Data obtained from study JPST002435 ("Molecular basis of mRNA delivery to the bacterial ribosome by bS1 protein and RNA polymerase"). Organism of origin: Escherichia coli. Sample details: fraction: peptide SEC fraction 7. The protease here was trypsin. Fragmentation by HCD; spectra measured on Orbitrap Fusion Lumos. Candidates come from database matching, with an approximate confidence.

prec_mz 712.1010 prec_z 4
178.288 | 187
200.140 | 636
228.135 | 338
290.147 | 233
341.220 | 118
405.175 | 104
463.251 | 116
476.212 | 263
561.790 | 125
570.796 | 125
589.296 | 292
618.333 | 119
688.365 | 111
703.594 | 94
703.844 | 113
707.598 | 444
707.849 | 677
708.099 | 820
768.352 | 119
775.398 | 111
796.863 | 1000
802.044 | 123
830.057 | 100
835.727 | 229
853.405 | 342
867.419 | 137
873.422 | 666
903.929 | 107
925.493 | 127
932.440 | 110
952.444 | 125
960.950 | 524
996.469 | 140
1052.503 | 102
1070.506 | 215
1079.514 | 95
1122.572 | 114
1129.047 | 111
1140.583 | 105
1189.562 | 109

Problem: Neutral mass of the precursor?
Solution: Take the m/z, subtract 1.00728, multiply what remains by 4, and you get 2844.375 Da.

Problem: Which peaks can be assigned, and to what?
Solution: 200.140 -> a2, 228.135 -> b2, 290.147 -> y2, 341.220 -> b3, 405.175 -> y3, 463.251 -> b8²⁺, 476.212 -> y4, 561.790 -> b11-H2O²⁺, 570.796 -> b11²⁺, 589.296 -> y5, 618.333 -> b12-H2O²⁺, 688.365 -> y6, 707.598 -> prec-H2O⁴⁺, 707.849 -> prec-NH3⁴⁺, 708.099 -> prec-NH3⁴⁺+i, 768.352 -> y13²⁺, 775.398 -> y7, 796.863 -> y14²⁺, 802.044 -> y22³⁺, 835.727 -> y23³⁺, 853.405 -> y15²⁺, 873.422 -> y24³⁺, 903.929 -> y16²⁺, 925.493 -> b8, 932.440 -> y17²⁺, 952.444 -> y18-NH3²⁺, 960.950 -> y18²⁺, 996.469 -> y19²⁺, 1052.503 -> y9, 1070.506 -> b20-H2O²⁺, 1079.514 -> b20²⁺, 1122.572 -> b11-H2O, 1129.047 -> b21²⁺, 1140.583 -> b11, 1189.562 -> y10

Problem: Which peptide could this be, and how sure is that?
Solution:
#1 NLITHQFAGGTIGNTMHNYSVLADDR (confidence 99%)